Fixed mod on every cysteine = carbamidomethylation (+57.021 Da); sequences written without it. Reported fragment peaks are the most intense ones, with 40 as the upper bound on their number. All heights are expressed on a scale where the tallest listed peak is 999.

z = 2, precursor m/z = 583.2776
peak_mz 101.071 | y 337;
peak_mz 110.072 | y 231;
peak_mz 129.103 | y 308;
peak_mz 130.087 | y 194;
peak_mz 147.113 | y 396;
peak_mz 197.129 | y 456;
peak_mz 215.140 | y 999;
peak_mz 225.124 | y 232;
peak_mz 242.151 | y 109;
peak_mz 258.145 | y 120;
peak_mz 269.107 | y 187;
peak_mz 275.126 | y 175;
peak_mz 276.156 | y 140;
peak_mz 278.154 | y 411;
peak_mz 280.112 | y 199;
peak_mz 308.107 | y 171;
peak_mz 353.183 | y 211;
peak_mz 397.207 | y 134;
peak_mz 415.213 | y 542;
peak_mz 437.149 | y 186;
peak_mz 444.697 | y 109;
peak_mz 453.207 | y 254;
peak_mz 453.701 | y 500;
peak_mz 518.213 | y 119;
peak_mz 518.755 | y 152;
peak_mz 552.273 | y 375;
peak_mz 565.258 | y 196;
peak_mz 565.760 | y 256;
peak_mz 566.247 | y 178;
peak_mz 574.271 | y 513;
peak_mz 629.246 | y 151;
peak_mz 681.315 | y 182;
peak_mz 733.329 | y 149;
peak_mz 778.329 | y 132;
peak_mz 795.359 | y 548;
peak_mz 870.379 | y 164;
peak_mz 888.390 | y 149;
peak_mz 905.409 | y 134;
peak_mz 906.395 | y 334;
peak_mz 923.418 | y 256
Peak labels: 147.113 is y1 +K; 278.154 is y2 +M; 415.213 is y3 +H; 552.273 is y4 +H; 681.315 is y5 +E; 795.359 is y6 +N; 923.418 is y7 +Q; 518.755 is y8 2+ +L; 888.390 is b7; 129.103 is y1-H2O; 130.087 is y1-NH3; 778.329 is y6-NH3; 905.409 is y7-H2O; 906.395 is y7-NH3; 453.207 is y7-H2O 2+; 453.701 is y7-NH3 2+; 225.124 is b2-H2O; 353.183 is b3-H2O; 733.329 is b6-H2O; 215.140 is a2; 574.271 is parent-H2O 2+; 242.151 is int. LQ; 269.107 is int. HM; 275.126 is int. HH; 518.213 is int. NEHH; 101.071 is imm. Q; 110.072 is imm. H
Candidate: ELQNEHHMK
Confidence in the match: 0.99
Calculated mass: 1164.5346 Da
Observed mass: 1164.541 Da
Residues the ladder does not order: none

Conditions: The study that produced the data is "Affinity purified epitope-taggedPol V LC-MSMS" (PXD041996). The sample analysed here came from Arabidopsis thaliana. Cleavage enzyme: trypsin. Instrument used: Q Exactive. Fragmentation used: HCD.